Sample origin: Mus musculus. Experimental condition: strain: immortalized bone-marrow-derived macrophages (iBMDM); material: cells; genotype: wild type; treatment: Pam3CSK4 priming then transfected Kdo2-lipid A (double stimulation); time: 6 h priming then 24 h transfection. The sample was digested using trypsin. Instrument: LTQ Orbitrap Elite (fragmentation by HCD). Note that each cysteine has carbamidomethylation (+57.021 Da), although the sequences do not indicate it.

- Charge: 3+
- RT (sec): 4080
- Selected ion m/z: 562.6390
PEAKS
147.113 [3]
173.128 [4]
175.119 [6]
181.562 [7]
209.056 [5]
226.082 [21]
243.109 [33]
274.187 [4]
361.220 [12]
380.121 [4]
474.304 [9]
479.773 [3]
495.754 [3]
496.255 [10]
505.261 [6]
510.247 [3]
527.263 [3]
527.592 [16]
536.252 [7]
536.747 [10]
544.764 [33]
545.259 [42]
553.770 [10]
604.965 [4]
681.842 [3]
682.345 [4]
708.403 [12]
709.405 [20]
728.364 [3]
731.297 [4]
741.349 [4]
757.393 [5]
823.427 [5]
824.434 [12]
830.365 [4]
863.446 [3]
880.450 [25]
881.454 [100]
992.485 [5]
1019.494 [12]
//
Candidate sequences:
#1 RGGLEAGSPAINLM(+15.99)GVK (possible, 60%)
#2 another sequence or form (possible, 40%)
Interpreted peaks: 147.113 is y1 | 479.773 is y9++ | 728.364 is b8 | 496.255 is b5-NH3
Likely co-fragmented peptide: NQGDFSLSVR [z=2] - 175.119 is y1 | 243.109 is b2 | 274.187 is y2 | 361.220 is y3 | 474.304 is y4 | 708.403 is y6 | 823.427 is y7 | 880.450 is y8